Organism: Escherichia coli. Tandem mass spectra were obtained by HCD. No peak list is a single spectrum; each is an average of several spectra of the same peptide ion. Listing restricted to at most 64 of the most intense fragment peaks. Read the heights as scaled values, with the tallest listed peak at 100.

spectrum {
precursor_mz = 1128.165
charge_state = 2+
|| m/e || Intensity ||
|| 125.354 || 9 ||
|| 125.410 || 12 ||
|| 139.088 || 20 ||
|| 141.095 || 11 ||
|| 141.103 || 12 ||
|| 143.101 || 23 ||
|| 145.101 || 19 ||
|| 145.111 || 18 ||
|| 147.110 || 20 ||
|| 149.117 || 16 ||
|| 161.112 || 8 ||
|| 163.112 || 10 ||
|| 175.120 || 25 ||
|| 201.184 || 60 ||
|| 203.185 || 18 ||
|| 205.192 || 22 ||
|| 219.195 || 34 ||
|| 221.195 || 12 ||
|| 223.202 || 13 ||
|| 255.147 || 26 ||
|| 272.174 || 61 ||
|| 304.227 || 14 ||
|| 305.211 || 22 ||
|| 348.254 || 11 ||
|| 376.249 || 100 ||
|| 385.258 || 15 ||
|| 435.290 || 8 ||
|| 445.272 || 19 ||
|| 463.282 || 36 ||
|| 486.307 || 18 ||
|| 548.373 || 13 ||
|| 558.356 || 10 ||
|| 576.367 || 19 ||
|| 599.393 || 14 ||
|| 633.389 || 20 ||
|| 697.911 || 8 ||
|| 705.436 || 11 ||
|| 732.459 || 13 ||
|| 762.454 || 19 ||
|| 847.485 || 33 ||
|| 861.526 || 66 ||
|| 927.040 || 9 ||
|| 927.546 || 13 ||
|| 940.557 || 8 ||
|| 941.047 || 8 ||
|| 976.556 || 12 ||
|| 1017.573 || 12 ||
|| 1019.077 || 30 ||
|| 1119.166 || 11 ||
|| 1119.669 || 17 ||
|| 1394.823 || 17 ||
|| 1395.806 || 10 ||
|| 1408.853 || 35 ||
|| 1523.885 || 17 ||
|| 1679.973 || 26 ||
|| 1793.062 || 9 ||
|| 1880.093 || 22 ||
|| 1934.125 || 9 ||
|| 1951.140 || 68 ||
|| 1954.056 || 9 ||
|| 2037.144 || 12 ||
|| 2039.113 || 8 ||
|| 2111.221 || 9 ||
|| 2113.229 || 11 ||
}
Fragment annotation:
- 175.120: y1
- 255.147: y2-NH3
- 272.174: y2
- 305.211: whole tag
- 348.254: a1
- 376.249: b1
- 385.258: y3
- 435.290: a2
- 445.272: b2-H2O
- 463.282: b2
- 486.307: y4
- 548.373: a3
- 558.356: b3-H2O
- 576.367: b3
- 599.393: y5
- 633.389: b4
- 697.911: b8^2
- 732.459: b5
- 762.454: y6
- 847.485: b6
- 861.526: y7
- 927.040: b12-H2O^2
- 927.546: b12-H2O^2 13C
- 940.557: y14^2
- 941.047: y14^2 13C
- 976.556: y8
- 1119.166: precursor-H2O^2
- 1119.669: precursor-NH3^2
- 1394.823: b8
- 1395.806: b8 13C
- 1408.853: y9
- 1523.885: y10
- 1679.973: y12
- 1793.062: y13
- 1880.093: y14
Likeliest peptide: (itraq8)-ASLGVDK(itraq8)DVYLTIPR [99%]
Modifications: an iTRAQ 8-plex tag on the N-terminus and an iTRAQ 8-plex tag on K7
Formula: C88[13C]14H171N25[15N]2O29
Calculated monoisotopic mass: 2254.3146 Da
Order not fixed by the main ion series: none